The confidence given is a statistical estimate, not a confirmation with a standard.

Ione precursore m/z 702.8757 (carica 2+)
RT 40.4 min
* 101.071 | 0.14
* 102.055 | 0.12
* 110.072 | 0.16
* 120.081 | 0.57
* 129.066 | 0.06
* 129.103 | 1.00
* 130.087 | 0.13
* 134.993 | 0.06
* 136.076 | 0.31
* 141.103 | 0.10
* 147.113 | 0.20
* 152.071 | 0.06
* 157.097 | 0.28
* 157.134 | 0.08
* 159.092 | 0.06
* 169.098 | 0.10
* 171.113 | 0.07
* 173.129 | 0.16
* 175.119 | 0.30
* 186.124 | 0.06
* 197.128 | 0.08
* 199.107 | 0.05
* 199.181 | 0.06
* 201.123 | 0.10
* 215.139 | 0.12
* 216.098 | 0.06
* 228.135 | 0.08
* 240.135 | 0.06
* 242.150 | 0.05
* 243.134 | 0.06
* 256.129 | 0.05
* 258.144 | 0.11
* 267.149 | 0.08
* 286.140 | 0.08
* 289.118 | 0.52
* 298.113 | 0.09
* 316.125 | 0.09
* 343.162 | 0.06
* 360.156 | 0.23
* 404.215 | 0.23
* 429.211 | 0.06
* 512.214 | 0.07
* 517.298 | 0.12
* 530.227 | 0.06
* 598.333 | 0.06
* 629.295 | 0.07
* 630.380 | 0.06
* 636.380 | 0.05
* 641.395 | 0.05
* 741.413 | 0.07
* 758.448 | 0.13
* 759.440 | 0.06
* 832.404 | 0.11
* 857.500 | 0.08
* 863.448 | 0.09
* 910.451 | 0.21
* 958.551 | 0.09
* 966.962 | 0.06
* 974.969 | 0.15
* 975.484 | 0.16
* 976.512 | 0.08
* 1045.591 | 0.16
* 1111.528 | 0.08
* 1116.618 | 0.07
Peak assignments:
- 129.103: y1-H2O+
- 289.118: b2+
- 136.076: Y immonium
- 404.215: y4+
- 360.156: b3+
- 147.113: y1+
- 1045.591: y10+
- 101.071: Q immonium
- 758.448: y7+
- 130.087: y1-NH3+
- 517.298: y5+
- 102.055: E immonium
- 258.144: y2-H2O+
- 958.551: y9+
- 857.500: y8+
- 1116.618: y11+
- 741.413: y7-NH3+
- 629.295: b6-H2O+
- 530.227: b5-H2O+
- 630.380: y6+
- 598.333: y12-H2O++
- 242.150: internal-LGA
- 256.129: internal-PAS
Assignment: [Formyl]-YPASTVQILGAEK
Estimated confidence: strong, 85%
Not ruled out: other (very weak, 15%)
Mods: formylation on the N-terminus
Error: +5.1 ppm
Intensity explained: 48%
Backbone bonds with an ion: 9 of 12
Source protein: Nucleolar protein 56 (Nop56, Q9D6Z1)
Observed mass: 1403.737 Da
Stretches of unproven order: Y1-P2, G10-E12

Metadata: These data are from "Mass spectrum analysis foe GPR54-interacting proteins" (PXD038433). Source species: Mus musculus. The study asks how the GPCR Gpr54, activated by kisspeptin-10 (Kp-10), controls Src kinase activity in osteoclasts. Gpr54 was immunoprecipitated from RAW264.7 macrophage lysates with or without 20 minutes of Kp-10 treatment, and co-precipitated proteins, especially phosphatases, were identified by label-free mass spectrometry. Conditions of this sample: strain: RAW264.7; material: macrophage cell line whole-cell lysate; time: 20 minutes; extract: anti-Gpr54 immunoprecipitation, on-bead tryptic digest. Digestion of the proteins employed trypsin. Mass spectrometer: Q Exactive. Fragmentation method: HCD.